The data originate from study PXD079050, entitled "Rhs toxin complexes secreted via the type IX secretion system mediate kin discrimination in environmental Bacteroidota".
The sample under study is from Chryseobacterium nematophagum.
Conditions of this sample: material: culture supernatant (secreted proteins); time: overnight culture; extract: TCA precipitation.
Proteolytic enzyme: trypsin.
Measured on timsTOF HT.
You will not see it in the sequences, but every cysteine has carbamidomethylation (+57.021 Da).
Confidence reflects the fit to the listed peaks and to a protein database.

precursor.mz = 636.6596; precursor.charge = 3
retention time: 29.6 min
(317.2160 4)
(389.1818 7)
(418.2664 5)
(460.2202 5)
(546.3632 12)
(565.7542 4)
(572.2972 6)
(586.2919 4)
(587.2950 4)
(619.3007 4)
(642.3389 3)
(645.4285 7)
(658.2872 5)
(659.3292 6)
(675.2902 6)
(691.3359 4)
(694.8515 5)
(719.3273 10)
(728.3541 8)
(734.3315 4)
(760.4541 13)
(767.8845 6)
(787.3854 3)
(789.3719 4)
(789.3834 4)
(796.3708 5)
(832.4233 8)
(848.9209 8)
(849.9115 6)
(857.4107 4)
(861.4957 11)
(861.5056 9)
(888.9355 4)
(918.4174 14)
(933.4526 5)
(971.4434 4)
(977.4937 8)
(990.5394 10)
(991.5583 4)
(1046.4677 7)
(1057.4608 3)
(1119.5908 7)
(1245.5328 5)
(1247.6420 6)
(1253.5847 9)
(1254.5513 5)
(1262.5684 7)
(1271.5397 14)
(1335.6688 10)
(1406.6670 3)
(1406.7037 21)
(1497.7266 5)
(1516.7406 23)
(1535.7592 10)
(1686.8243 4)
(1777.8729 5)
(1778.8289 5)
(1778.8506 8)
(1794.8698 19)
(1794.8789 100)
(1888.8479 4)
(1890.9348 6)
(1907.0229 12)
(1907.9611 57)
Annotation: y3 (317.2160) | y4 (418.2664) | y5 (546.3632) | y6 (645.4285) | y7 (760.4541) | y8 (861.5056) | y9 (990.5394) | y10 (1119.5908) | y12 (1335.6688) | y13 (1406.7037) | y14²⁺ (767.8845) | y16 (1794.8789) | b7 (789.3834) | b8 (918.4174) | b14²⁺ (796.3708) | y12-H2O²⁺ (659.3292) | y13-H2O²⁺ (694.8515) | y14-H2O (1516.7406) | y16-NH3 (1777.8729) | y16-H2O²⁺ (888.9355) | b11-H2O (1245.5328) | b14-H2O²⁺ (787.3854) | b15-H2O (1686.8243) | p (1907.9611) | internal PYQ (389.1818) | internal PYQA (460.2202)
Potential peptides:
* IPYQASEEETDVKTLGK	99%
Molecular formula: C83H134N20O31
Precursor mass error: +2.4 ppm
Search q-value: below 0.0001
From protein: Diaminopimelate decarboxylase (lysA, A0A3M7TKQ9)
Location: 221-237
Order not shown by the fragments: P2-Y3, S6-E7, L15-K17